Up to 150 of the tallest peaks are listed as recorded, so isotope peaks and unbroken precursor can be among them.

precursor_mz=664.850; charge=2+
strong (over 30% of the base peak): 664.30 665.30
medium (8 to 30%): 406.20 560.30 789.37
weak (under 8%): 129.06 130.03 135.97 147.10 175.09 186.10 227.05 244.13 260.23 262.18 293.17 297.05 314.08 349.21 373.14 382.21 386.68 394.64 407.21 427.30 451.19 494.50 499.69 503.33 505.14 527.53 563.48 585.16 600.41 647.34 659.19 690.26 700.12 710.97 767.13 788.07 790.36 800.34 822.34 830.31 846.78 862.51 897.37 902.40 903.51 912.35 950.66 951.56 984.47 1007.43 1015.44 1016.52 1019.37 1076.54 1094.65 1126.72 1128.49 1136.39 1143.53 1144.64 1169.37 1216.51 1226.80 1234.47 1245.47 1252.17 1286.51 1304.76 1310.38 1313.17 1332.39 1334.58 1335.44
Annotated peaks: 175.09 = y1, 186.10 = b2, 262.18 = y2, 297.05 = b3-NH3, 314.08 = b3, 427.30 = b4, 505.14 = y5, 690.26 = y7, 789.37 = y8, 790.36 = y8+i, 902.40 = y9, 903.51 = y9+i, 1015.44 = y10, 1016.52 = y10+i, 1143.53 = y11, 1144.64 = y11+i
Assignment: GQQLIVANAGDSR
Confidence: 0.99
Modified residues: none; Chemical formula: C54H93N19O20; Share of listed intensity explained: 21%; Measured neutral mass: 1327.685 Da

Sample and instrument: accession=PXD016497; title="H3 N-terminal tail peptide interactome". Sample source (organism): Xenopus laevis. Sample conditions: material: egg extract; extract: biotinylated H3.3 N-terminal tail peptide pull-down, streptavidin beads. Digestion: trypsin. Acquisition details: instrument Orbitrap Fusion, fragmentation HCD. Fragments were measured at unit resolution, so match them within 0.5 m/z.